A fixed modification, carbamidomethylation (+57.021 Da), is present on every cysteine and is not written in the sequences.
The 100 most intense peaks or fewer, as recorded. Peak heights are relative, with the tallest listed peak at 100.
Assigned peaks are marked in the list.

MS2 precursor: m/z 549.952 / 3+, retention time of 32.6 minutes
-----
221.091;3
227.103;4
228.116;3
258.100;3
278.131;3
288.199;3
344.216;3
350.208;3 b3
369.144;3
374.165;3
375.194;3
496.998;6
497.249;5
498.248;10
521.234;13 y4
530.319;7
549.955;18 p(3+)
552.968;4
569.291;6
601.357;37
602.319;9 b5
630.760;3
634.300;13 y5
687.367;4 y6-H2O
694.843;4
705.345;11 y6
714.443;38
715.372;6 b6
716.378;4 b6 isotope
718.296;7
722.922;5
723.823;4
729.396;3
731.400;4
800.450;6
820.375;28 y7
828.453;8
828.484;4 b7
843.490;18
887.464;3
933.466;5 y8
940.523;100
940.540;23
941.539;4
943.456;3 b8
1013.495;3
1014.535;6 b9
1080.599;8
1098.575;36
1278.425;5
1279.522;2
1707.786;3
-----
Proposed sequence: LVHHDIIDAIENMK, probability 99%
Modified residues: none | Elemental formula: C72H118N20O22S | From protein: ATP-dependent 6-phosphofructokinase (pfkA, A6TGB8) | Location: 292-305 | Organism: Klebsiella pneumoniae | Measured neutral mass: 1646.834 Da

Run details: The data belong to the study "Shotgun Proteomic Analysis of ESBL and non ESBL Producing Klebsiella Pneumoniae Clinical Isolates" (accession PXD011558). Sampled organism(s): Klebsiella pneumoniae subsp. pneumoniae KP5-1. Protein digestion was performed with trypsin. Note that the instrument was TripleTOF 5600.